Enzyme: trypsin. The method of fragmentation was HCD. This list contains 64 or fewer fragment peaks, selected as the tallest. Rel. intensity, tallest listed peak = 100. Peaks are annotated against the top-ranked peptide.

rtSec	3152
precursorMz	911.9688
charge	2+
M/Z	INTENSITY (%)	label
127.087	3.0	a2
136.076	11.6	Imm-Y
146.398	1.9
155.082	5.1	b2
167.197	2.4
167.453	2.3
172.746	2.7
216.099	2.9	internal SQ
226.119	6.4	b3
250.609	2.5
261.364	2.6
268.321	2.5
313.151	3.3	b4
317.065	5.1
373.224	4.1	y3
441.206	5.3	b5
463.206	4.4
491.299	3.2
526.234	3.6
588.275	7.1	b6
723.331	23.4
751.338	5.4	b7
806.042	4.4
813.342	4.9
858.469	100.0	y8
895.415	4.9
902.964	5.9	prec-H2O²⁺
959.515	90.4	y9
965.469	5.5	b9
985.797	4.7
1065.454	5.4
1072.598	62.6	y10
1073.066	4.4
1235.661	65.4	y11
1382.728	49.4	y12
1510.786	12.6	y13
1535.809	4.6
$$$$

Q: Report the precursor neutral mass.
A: Neutral mass = 2 × (m/z − 1.00728) = 1821.923 Da.

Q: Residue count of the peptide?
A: 17 residues in total.

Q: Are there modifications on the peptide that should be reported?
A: Affirmative: methylation on R17.

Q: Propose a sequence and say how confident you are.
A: GPASQFYITPSTSLSPR(me), probability 0.99

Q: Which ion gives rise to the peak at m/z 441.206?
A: Peak at m/z 441.206, assigned b5: the first 5 residues (GPASQ), charge 1+.

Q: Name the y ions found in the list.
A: y3, y8, y9, y10, y11, y12 and y13.